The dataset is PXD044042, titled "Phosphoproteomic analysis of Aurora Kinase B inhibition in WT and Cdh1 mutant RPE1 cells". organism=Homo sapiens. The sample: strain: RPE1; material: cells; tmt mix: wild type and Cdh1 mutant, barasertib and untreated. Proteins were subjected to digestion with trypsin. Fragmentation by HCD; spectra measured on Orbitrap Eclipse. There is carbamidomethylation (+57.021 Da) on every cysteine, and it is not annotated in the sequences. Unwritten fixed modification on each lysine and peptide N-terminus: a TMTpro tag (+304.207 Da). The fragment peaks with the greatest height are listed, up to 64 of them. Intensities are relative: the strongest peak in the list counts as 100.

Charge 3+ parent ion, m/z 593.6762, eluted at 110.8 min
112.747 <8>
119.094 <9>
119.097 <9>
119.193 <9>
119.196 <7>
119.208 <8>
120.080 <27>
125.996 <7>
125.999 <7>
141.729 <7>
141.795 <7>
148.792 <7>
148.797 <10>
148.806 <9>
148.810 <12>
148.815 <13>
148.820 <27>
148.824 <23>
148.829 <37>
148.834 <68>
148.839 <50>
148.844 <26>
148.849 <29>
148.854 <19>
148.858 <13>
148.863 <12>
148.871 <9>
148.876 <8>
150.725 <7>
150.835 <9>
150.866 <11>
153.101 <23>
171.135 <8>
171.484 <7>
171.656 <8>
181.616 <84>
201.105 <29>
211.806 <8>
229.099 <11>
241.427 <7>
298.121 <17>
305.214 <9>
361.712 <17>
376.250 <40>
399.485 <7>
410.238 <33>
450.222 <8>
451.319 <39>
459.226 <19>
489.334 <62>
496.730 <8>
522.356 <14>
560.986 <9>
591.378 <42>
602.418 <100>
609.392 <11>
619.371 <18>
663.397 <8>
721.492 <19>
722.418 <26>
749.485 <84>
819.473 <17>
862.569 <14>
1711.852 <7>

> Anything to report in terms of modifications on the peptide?
Yes, record phosphorylation on S8.

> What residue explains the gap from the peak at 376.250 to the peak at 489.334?
Gap 113.084: leucine or isoleucine (L/I), residue mass 113.084.

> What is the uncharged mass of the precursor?
With 1.00728 as the proton mass, (m/z − 1.00728) × 3 = 1778.007 Da.

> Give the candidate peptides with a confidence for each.
- AILFLPMS[Phospho]AK, probability 99%

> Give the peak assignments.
{"120.080": "F immonium", "201.105": "internal PM-CO", "229.099": "internal PM", "305.214": "tag ion", "361.712": "y4-H3PO4(2+)", "376.250": "b1", "410.238": "y5-H3PO4(2+)", "450.222": "y5-H2O(2+)", "451.319": "y1", "459.226": "y5(2+)", "489.334": "b2", "522.356": "y2", "591.378": "y3-H3PO4", "602.418": "b3", "721.492": "a4", "722.418": "y4-H3PO4", "749.485": "b4", "819.473": "y5-H3PO4", "862.569": "b5"}

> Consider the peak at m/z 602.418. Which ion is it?
The peak at m/z 602.418 comes from b3, that is, the first 3 residues (AIL), charge 1+.

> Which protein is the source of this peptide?
Fibroblast growth factor 2 (FGF2, P09038), residues 278 to 287.

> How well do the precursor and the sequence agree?
Calc. m/z 593.6760, error +0.3 ppm.